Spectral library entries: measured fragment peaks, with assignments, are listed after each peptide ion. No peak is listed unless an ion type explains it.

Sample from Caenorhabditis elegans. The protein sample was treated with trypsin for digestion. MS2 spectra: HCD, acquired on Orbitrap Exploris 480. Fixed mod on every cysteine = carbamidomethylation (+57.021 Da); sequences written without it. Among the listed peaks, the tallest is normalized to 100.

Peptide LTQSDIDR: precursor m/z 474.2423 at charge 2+
m=175.118 i=38 = y1
m=187.143 i=51 = a2
m=197.127 i=9 = b2-H2O
m=215.138 i=29 = b2
m=230.112 i=13 = int(TQ)
m=290.145 i=19 = y2
m=358.170 i=37 = y6-H2O(2+)
m=367.177 i=8 = y6(2+)
m=403.226 i=30 = y3
m=408.694 i=9 = y7-H2O(2+)
m=409.187 i=8 = y7-NH3(2+)
m=417.701 i=7 = y7(2+)
m=518.252 i=24 = y4
m=605.286 i=99 = y5
m=715.340 i=12 = y6-H2O
m=716.315 i=32 = y6-NH3
m=733.343 i=100 = y6
m=834.390 i=51 = y7
Confidence in the match: high

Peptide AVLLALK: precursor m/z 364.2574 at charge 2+
m=143.117 i=100 = a2
m=147.112 i=13 = y1
m=171.112 i=26 = b2
m=199.179 i=7 = int(LL-CO)
m=227.175 i=9 = int(LL)
m=260.197 i=15 = y2
m=279.204 i=8 = y5(2+)
m=284.198 i=6 = b3
m=298.211 i=29 = int(LLA)
m=331.233 i=19 = y3
m=444.316 i=25 = y4
m=557.400 i=50 = y5
Confidence in the match: fairly high

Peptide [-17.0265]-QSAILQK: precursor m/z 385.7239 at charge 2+
m=129.102 i=29 = y1-H2O
m=130.085 i=24 = y1-NH3
m=147.112 i=43 = y1
m=157.133 i=30 = int(AI-CO)
m=159.076 i=5 = int(SA)
m=171.075 i=13 = a2
m=185.127 i=6 = int(AI)
m=199.070 i=8 = b2
m=242.149 i=31 = int(LQ)
m=251.172 i=5 = y4(2+)
m=252.097 i=4 = b3-H2O
m=257.160 i=23 = y2-H2O
m=258.143 i=43 = y2-NH3
m=275.170 i=30 = y2
m=355.194 i=35 = a4
m=371.227 i=6 = y3-NH3
m=383.191 i=14 = b4
m=388.254 i=100 = y3
m=484.308 i=4 = y4-NH3
m=501.337 i=25 = y4
m=572.378 i=16 = y5
Confidence in the match: high